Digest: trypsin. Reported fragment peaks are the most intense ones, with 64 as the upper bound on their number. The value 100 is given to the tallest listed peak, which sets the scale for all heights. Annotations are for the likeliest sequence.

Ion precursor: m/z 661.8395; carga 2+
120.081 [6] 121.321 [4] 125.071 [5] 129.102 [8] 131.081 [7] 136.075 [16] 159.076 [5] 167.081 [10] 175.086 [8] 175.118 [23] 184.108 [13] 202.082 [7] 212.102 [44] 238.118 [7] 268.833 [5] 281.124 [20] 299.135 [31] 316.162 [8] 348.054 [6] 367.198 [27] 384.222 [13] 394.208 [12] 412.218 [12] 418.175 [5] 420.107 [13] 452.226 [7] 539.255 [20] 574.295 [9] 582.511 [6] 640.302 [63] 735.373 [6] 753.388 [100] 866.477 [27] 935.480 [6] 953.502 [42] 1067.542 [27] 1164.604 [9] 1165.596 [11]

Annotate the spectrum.
175.118  y1
452.226  y3
539.255  y4
640.302  y5
753.388  y6
866.477  y7
953.502  y8
1067.542  y9
1164.604  y10
159.076  b2
735.373  y6-18
574.295  y10-17^2+
238.118  b3-18
131.081  a2
184.108  internal-PN-28
202.082  internal-NS
212.102  internal-PN
281.124  internal-PNS-18
299.135  internal-PNS
412.218  internal-PNSI
136.075  imm. Y

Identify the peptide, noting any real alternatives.
GTPNSIITSYNR - 99%